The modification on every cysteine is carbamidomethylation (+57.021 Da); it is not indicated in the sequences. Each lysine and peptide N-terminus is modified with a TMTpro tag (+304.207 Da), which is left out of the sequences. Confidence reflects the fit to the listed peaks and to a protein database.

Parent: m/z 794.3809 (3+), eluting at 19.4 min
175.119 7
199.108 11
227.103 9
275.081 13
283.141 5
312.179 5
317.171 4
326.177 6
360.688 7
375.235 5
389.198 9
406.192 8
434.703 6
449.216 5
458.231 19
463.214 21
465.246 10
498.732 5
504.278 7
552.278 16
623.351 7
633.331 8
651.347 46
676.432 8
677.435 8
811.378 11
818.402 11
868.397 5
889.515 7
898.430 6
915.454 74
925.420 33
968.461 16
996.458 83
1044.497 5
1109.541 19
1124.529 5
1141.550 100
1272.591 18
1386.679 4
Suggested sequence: CSVCGGAIMPEPGQEETVR 0.99
PTMs: only the fixed ones; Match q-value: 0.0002; Protein: Thyroid receptor-interacting protein 6 (Trip6, Q9Z1Y4); Organism: Mus musculus; Precursor neutral mass: 2380.121 Da
Matched peaks:
- y1, 175.119
- internal PE-CO, 199.108
- internal PE, 227.103
- internal CGG, 275.081
- internal PGQ, 283.141
- y3, 375.235
- y8++, 458.231
- b1, 465.246
- y4, 504.278
- b2, 552.278
- a3, 623.351
- b3, 651.347
- b4, 811.378
- y7, 818.402
- b5, 868.397
- y8-NH3, 898.430
- y8, 915.454
- b6, 925.420
- a7, 968.461
- b7, 996.458
- y9, 1044.497
- b8, 1109.541
- y10-NH3, 1124.529
- y10, 1141.550
- y11, 1272.591

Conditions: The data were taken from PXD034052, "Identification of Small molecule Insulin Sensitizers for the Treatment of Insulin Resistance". Organism of origin: Mus musculus. Experimental condition: multiplex: pooled TMTpro-16plex channels of mixed experimental conditions. Cleaved with trypsin. Mass spectrometer Orbitrap Eclipse, fragmentation HCD.